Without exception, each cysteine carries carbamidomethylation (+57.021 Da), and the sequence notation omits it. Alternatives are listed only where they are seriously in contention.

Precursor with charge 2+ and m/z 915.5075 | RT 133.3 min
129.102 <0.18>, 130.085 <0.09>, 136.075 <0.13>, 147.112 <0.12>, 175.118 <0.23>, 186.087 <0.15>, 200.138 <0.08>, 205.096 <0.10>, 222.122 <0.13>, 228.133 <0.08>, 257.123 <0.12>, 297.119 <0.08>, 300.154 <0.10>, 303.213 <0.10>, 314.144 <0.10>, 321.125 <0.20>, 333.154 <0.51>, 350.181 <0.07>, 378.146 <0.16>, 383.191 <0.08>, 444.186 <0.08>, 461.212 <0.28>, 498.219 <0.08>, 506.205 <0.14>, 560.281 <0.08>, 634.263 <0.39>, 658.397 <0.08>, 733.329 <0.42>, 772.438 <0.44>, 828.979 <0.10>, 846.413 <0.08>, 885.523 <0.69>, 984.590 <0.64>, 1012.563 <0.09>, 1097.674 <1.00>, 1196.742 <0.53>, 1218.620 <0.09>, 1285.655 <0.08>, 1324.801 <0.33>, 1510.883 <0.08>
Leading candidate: [Acetyl]-MFGQQVLVLNQNIKR [99%]
Mods: acetylation on the N-terminus; Elemental formula: C81H136N24O22S; Calculated monoisotopic mass: 1828.9982 Da; Precursor error: +1.2 ppm; Protein: T-complex protein 1 subunit gamma (CCT3, A0A671URF2); Taxon: Sparus aurata; Precursor neutral mass: 1829.000 Da; Residues whose order the peaks leave open: Q11-I13
Peak labels: 175.118 y1, 186.087 GQ internal, 200.138 QV-CO internal, 205.096 FG internal, 228.133 QV internal, 257.123 QQ internal, 303.213 y2, 314.144 GQQ internal, 321.125 b2, 333.154 FGQ internal, 378.146 b3, 461.212 FGQQ internal, 506.205 b4, 634.263 b5, 658.397 y5, 733.329 b6, 772.438 y6, 828.979 y14²⁺, 846.413 b7, 885.523 y7, 984.590 y8, 1097.674 y9, 1196.742 y10, 1324.801 y11

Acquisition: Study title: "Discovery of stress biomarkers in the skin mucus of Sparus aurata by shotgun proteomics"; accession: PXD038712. organism=Sparus aurata. Conditions of this sample: material: skin mucus; treatment: repeated net-handling. Enzymatic digestion was performed using trypsin. Acquisition was done on Q Exactive.